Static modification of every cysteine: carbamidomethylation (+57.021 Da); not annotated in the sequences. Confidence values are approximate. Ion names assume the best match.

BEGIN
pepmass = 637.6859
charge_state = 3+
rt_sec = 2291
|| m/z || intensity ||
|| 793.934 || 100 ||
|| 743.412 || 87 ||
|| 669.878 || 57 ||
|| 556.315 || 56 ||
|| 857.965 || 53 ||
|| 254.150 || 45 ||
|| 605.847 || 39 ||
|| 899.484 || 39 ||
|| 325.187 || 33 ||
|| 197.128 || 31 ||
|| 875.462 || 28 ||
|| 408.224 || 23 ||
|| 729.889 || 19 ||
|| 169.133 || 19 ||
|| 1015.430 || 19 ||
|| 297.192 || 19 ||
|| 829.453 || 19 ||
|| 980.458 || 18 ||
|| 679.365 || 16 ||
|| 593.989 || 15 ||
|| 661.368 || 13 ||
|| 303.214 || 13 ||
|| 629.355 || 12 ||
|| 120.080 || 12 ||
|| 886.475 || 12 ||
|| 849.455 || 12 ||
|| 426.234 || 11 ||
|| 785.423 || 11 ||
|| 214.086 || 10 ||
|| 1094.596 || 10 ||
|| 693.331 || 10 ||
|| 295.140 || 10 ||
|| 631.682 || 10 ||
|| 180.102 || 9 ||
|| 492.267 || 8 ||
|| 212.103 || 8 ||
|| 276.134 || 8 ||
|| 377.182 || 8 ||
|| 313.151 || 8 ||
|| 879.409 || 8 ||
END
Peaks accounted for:
793.934 → y13²⁺
743.412 → y12²⁺
669.878 → y11²⁺
556.315 → y9²⁺
857.965 → y15²⁺
254.150 → b3
605.847 → y10²⁺
325.187 → b4
197.128 → b2
408.224 → b5-H2O
169.133 → a2
297.192 → a4
829.453 → y14²⁺
661.368 → y11-NH3²⁺
303.214 → y2
120.080 → immonium F
886.475 → y16²⁺
849.455 → y15-NH3²⁺
426.234 → b5
785.423 → y13-NH3²⁺
1094.596 → y9-NH3
631.682 → precursor-H2O³⁺
276.134 → int FQ
377.182 → int TFQ
Suggested sequence: [Delta:H(2)C(2)]-IGGATFQVPTEIRPDRK
P(correct): 0.80
Could also be: none of these - 0.20

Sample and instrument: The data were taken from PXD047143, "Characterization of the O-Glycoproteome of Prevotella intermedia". Origin (species): Prevotella intermedia ATCC 25611 = DSM 20706. The sample: strain: ATCC 25611. The protease here was trypsin. MS used: Orbitrap Fusion Lumos.